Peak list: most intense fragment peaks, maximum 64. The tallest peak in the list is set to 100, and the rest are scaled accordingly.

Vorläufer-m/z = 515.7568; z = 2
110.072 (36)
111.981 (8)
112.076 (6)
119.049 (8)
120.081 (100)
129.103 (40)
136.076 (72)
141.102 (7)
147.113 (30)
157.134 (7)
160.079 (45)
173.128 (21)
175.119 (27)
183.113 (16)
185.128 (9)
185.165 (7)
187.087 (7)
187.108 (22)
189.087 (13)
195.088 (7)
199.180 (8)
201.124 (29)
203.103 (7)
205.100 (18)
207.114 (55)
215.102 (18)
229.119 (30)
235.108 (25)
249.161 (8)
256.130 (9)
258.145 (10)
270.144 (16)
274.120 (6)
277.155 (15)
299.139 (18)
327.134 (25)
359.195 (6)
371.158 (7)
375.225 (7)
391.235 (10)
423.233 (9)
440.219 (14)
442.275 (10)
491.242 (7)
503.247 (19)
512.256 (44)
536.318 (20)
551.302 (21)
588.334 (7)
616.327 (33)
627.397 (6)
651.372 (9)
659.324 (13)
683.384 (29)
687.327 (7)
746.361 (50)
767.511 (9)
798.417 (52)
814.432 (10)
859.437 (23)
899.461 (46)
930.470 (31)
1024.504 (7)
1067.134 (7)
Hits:
1) MTDFLTFR - very high, 99%
Formula: C47H71N11O13S
Matched intensity: 23%
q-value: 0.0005
Measured neutral mass: 1029.499 Da
Order taken from the database: T6-F7
Explained peaks:
mz,ion
120.081,Imm-F
175.119,y1+
205.100,a2+
423.233,y3+
536.318,y4+
683.384,y5+
798.417,y6+
899.461,y7+
Probably co-isolated: KASTDIIYYLVEK, 3+, precursor 514.95. Ions: y1+ 147.113, y3+ 375.225, b5+ 503.247, b6+ 616.327, y5+ 651.372, y6+ 814.432

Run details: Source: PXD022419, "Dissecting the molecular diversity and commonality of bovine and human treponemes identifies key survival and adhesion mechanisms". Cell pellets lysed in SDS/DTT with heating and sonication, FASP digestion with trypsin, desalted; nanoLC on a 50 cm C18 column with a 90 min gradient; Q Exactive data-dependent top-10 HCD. Sample details: organism: Treponema pedis; material: cell pellet. Enzyme: trypsin. Mass spectrometer: Q Exactive.